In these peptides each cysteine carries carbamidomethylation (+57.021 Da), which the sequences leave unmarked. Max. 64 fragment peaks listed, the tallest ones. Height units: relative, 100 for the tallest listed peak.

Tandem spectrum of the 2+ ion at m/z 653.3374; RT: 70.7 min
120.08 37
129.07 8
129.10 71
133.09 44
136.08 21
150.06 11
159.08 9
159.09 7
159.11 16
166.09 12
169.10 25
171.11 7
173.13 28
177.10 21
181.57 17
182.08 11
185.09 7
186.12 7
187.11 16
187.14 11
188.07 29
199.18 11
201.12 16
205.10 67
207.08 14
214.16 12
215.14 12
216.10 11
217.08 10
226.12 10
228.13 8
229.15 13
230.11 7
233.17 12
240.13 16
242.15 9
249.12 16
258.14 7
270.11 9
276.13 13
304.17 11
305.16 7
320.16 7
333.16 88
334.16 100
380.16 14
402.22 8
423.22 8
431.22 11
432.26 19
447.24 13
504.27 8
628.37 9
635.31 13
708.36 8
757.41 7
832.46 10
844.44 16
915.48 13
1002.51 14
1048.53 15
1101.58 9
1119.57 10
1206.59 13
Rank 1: VSASEDATIKVW
ID confidence: 99%
Modified residues: none; Calculated mass: 1304.6612 Da; Precursor error: -0.8 ppm; Matched intensity: 23%; Bond coverage: 7 of 11; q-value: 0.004; Source protein: Platelet-activating factor acetylhydrolase IB subunit beta (PAFAH1B1, P43034); Taxon: Homo sapiens; Precursor neutral mass: 1304.660 Da; Termini: one end was not made by the enzyme; Residues the ladder does not order: S4-E5, D6-I9
Assigned peaks:
120.08 37 unassigned
129.07 8 unassigned
129.10 71 unassigned
133.09 44 unassigned
136.08 21 unassigned
150.06 11 unassigned
159.08 9 unassigned
159.09 7 Imm-W
159.11 16 a2
166.09 12 unassigned
169.10 25 b2-H2O
171.11 7 unassigned
173.13 28 unassigned
177.10 21 unassigned
181.57 17 unassigned
182.08 11 unassigned
185.09 7 unassigned
186.12 7 unassigned
187.11 16 b2
187.14 11 unassigned
188.07 29 unassigned
199.18 11 unassigned
201.12 16 unassigned
205.10 67 y1
207.08 14 unassigned
214.16 12 unassigned
215.14 12 unassigned
216.10 11 unassigned
217.08 10 unassigned
226.12 10 unassigned
228.13 8 unassigned
229.15 13 unassigned
230.11 7 unassigned
233.17 12 unassigned
240.13 16 b3-H2O
242.15 9 unassigned
249.12 16 unassigned
258.14 7 b3
270.11 9 unassigned
276.13 13 unassigned
304.17 11 y2
305.16 7 unassigned
320.16 7 unassigned
333.16 88 unassigned
334.16 100 unassigned
380.16 14 unassigned
402.22 8 unassigned
423.22 8 unassigned
431.22 11 unassigned
432.26 19 y3
447.24 13 unassigned
504.27 8 unassigned
628.37 9 unassigned
635.31 13 unassigned
708.36 8 unassigned
757.41 7 unassigned
832.46 10 y7
844.44 16 unassigned
915.48 13 unassigned
1002.51 14 b10
1048.53 15 y9
1101.58 9 b11
1119.57 10 y10
1206.59 13 y11

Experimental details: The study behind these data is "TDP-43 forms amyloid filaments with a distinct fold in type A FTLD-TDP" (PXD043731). The sample was obtained from Homo sapiens. Peptides were generated by digestion with chymotrypsin. Fragment spectra were generated by HCD and measured on Orbitrap Eclipse.